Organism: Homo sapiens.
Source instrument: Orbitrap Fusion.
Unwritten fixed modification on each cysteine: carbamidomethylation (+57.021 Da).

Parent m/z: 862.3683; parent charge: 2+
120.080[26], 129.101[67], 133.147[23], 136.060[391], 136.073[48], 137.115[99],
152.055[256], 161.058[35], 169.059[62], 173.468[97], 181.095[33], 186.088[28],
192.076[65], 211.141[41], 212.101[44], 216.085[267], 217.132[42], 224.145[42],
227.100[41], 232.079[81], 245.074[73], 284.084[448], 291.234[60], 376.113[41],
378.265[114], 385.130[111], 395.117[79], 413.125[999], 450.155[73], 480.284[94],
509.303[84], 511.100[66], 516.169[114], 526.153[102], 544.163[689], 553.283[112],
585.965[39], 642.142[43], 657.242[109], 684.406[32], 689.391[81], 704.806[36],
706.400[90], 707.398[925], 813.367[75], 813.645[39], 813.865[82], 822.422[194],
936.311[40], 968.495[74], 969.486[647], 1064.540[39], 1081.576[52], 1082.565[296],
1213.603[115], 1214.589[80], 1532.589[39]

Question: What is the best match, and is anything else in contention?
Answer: (ac)-S(ph)GDEMIFDPTMSK(+8)K(+8) (secure, 99%)

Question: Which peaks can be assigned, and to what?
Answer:
- 120.080: imm(F)
- 137.115: y1-H2O
- 169.059: b2-H3PO4
- 224.145: int SK(+8)
- 245.074: int DE
- 284.084: b3-H3PO4
- 291.234: y2
- 376.113: int DEM
- 378.265: y3
- 413.125: b4-H3PO4
- 509.303: y4
- 511.100: b4
- 544.163: b5-H3PO4
- 553.283: int PTMSK(+8)
- 642.142: b5
- 657.242: b6-H3PO4
- 689.391: y6-H2O
- 707.398: y6
- 813.367: prec-H3PO4++
- 813.865: prec-H3PO4++ iso1
- 822.422: y7
- 969.486: y8
- 1064.540: y9-H2O
- 1082.565: y9
- 1213.603: y10
- 1214.589: y10 iso1

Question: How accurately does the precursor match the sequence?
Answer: By calculation the m/z is 862.3681, which means an error of +0.2 ppm.

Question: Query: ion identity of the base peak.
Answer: m/z 413.125 is due to b4-H3PO4, that is, the first 4 residues (SGDE), charge 1+ after loss of phosphoric acid.